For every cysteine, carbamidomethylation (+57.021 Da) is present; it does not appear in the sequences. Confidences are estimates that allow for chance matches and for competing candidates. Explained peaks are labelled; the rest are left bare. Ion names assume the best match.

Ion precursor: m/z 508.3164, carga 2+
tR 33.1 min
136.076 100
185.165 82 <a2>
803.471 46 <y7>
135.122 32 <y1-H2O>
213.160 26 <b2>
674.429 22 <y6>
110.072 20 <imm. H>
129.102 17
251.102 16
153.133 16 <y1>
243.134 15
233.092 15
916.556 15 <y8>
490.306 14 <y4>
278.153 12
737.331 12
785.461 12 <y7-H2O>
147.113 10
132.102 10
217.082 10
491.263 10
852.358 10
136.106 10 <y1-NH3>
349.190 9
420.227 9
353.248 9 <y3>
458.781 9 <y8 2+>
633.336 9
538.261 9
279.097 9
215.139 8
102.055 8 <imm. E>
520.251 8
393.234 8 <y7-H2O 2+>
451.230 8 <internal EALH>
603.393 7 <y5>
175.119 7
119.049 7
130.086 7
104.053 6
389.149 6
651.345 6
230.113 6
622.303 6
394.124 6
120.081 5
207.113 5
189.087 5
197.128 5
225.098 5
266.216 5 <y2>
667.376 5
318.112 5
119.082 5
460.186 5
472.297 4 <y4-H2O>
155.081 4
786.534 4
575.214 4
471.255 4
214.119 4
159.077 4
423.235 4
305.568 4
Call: VLEALHSIK[+6.0201]
Est. probability: 99%
Modified residues: a heavy SILAC label on K9 | Bond coverage: 8 of 8 | Measured neutral mass: 1014.618 Da | Order taken from the database: none

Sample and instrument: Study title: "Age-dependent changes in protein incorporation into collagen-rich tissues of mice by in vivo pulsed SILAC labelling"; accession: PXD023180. Material from Mus musculus was analysed. Sample conditions: treatment: pulsed SILAC heavy lysine diet. Peptides were produced with trypsin as the protease. Fragmented by HCD.